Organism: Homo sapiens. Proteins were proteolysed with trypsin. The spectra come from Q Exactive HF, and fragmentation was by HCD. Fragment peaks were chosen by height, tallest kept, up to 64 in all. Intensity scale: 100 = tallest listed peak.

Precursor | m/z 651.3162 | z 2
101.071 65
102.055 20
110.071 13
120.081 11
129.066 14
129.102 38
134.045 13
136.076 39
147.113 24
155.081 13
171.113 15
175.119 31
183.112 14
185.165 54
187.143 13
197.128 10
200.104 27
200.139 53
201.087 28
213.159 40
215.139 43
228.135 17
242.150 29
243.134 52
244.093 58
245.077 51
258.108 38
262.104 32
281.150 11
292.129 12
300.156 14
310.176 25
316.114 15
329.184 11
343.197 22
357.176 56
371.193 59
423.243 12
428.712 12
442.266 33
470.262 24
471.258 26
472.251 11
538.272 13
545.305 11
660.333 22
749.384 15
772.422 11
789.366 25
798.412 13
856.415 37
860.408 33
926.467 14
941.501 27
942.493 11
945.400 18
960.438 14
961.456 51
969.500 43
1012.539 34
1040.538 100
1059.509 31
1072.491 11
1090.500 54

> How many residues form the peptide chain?
The peptide is 11 residues long.

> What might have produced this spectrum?
LEVERDNLAQD (99%)

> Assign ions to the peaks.
134.045,y1+ +D
262.104,y2+ +Q
960.438,y8+
1059.509,y9+ +V
243.134,b2+ +LE
856.415,b7+
428.712,b7++
969.500,b8+ +L
1040.538,b9+ +A
244.093,y2-H2O+
245.077,y2-NH3+
316.114,y3-NH3+
215.139,a2+
941.501,a8+
1012.539,a9+
101.071,immonium Q
102.055,immonium E

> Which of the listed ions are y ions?
y1, y2, y8 and y9.